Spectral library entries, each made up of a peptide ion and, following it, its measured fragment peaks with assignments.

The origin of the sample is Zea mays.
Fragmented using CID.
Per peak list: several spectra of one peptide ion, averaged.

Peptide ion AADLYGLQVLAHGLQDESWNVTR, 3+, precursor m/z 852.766
258.102 (34) (b3)
343.193 (22) (a4)
371.185 (23) (b4)
387.192 (12)
421.164 (11)
449.198 (18) (DLYG internal)
463.217 (9) (ADLY internal)
489.233 (14)
491.204 (5)
506.251 (16) (a5)
515.272 (7)
534.248 (14) (b5)
543.266 (13)
546.247 (10)
561.298 (7)
591.268 (13) (b6)
601.327 (6)
656.324 (7)
675.342 (10) (y5)
703.374 (5) (b14-NH3++)
704.353 (16) (b7)
719.349 (9)
722.334 (8)
728.808 (6)
740.390 (10)
749.378 (5)
756.849 (14) (y13++)
762.379 (16) (y6)
767.057 (7) (y20+++)
776.424 (11)
789.392 (6)
790.423 (14)
793.430 (7)
799.393 (8)
799.496 (20)
806.405 (19)
813.399 (7) (y14++)
813.896 (14) (y14++ isotope)
821.336 (5)
846.761 (5) (p-H2O+++)
847.085 (5) (p-NH3+++)
854.478 (11)
854.963 (9)
861.466 (12)
862.925 (19) (y15++)
877.440 (23)
891.423 (9) (y7)
915.976 (8)
918.446 (10) (y16-NH3++)
918.937 (18) (y16-NH3++ isotope)
926.955 (27) (y16++)
983.496 (21) (y17++)
998.016 (8)
1003.504 (8) (y18-NH3++)
1006.444 (14) (y8)
1012.007 (100) (y18++)
1066.555 (8)
1074.566 (7)
1085.522 (9)
1086.051 (7)
1093.538 (84) (y19++)
1150.083 (12) (y20++)
1207.589 (26) (y21++)
1304.609 (8) (y11)
Confidence: 99%

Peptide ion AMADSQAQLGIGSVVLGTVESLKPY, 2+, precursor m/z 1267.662
279.130 (26) (y2)
407.220 (54) (y3)
520.303 (14) (y4)
586.218 (9) (b6-H2O)
604.230 (40) (b6)
607.336 (41) (y5)
675.269 (34) (b7)
692.284 (10)
736.374 (38) (y6)
803.324 (62) (b8)
835.446 (24) (y7)
916.406 (100) (b9)
936.497 (18) (y8)
973.424 (25) (b10)
993.511 (58) (y9)
999.490 (15)
1055.532 (20)
1086.509 (71) (b11)
1106.599 (32) (y10)
1129.082 (20)
1205.658 (23) (y11)
1258.644 (15) (p-H2O++)
1259.637 (23)
1329.634 (9) (b14)
1448.775 (18) (y14)
1541.791 (11) (b16)
Confidence: 99%

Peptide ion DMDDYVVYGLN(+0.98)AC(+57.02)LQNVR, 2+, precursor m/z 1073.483
267.200 (11)
355.145 (10)
385.241 (10)
386.211 (10)
388.223 (11) (y3)
416.131 (11)
433.218 (11)
477.122 (31) (b4)
477.155 (10)
487.204 (11)
510.209 (17)
525.159 (14) (MDDY internal)
539.288 (19)
613.188 (10)
629.371 (15) (y5)
633.317 (15)
640.177 (27) (b5)
653.893 (10)
657.347 (14)
660.846 (17)
687.289 (10)
694.351 (10)
705.424 (11)
707.282 (12)
711.256 (15) (a6)
739.247 (100) (b6)
758.914 (11)
789.392 (23) (y6)
810.336 (17)
827.393 (14)
827.911 (10)
837.378 (17)
838.320 (44) (b7)
840.396 (16)
841.352 (10)
875.491 (15)
895.462 (14)
900.326 (10)
902.467 (13)
946.413 (12)
954.520 (44)
954.562 (18)
974.472 (10)
975.448 (41) (y8)
975.514 (14)
977.471 (14)
993.460 (10)
1001.384 (38) (b8)
1055.504 (10)
1057.437 (12)
1066.568 (12)
1069.484 (21)
1071.616 (17)
1075.586 (47)
1075.943 (21)
1076.004 (25)
1076.022 (16)
1088.512 (21) (y9)
1139.639 (11)
1145.562 (29) (y10)
1147.546 (24)
1186.538 (13)
1308.611 (30) (y11)
1516.808 (10)
Confidence: 98%

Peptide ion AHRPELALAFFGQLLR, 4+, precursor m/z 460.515
388.206 (16) (b7++)
401.280 (35) (y3)
444.750 (44) (b8++)
480.269 (19) (b9++)
529.339 (33) (y4)
549.316 (5)
569.335 (10) (y5-NH3)
586.361 (100) (y5)
591.291 (28) (b5)
663.373 (15)
704.374 (23) (b6)
734.430 (21)
775.410 (98) (b7)
810.445 (8)
888.497 (38) (b8)
931.541 (22) (a9)
959.534 (37) (b9)
1079.608 (8)
Confidence: 99%